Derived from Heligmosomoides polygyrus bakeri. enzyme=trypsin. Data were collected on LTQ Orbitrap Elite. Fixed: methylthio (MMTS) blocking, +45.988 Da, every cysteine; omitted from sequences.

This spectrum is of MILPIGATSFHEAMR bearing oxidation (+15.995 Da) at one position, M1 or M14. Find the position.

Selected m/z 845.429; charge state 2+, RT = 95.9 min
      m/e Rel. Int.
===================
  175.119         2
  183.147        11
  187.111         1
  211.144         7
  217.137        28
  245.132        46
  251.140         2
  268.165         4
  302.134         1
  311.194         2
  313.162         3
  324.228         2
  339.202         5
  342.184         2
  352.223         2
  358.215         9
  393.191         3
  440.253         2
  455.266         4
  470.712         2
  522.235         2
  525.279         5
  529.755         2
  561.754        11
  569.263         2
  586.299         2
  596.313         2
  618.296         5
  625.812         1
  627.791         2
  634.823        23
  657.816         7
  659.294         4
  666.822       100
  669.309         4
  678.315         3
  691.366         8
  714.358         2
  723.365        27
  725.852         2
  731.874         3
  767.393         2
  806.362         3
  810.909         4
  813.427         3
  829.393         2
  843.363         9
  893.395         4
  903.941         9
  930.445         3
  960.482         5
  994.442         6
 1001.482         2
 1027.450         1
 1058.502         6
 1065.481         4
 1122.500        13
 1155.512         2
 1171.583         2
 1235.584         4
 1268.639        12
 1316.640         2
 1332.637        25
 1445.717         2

site: M14 | peptide: MILPIGATSFHEAM(+15.99)R. The site that agrees with b2 at 245.132, y12^2 at 666.822 and y13^2 at 723.365 is M14 and not M1.

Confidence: firm, 99%
Ion assignments: {"y12^2": 666.822, "b2": 245.132, "a2": 217.137, "y13^2": 723.365, "y12": 1332.637, "y12-CH4SO^2": 634.823, "y10": 1122.500, "y12-CH4SO": 1268.639, "internal-LP-CO": 183.147, "y10^2": 561.754, "b3": 358.215, "y13-CH4SO^2": 691.366, "y12-H2O^2": 657.816, "internal-LP": 211.144, "y8": 994.442, "y10-CH4SO": 1058.502, "y11^2": 618.296, "internal-PIGA": 339.202, "internal-PIG": 268.165, "y5": 659.294, "b4": 455.266, "y7": 893.395, "y9": 1065.481, "y11": 1235.584, "precursor-CH4SO^2": 813.427, "y6": 806.362, "y3": 393.191, "y8-CH4SO": 930.445, "y4": 522.235, "y13-H2O^2": 714.358, "y10-CH4SO^2": 529.755, "y13": 1445.717, "y1": 175.119, "internal-ILP": 324.228, "y7-CH4SO": 829.393, "y11-CH4SO": 1171.583, "internal-PIGAT": 440.253, "y11-CH4SO^2": 586.299, "y9-CH4SO": 1001.482}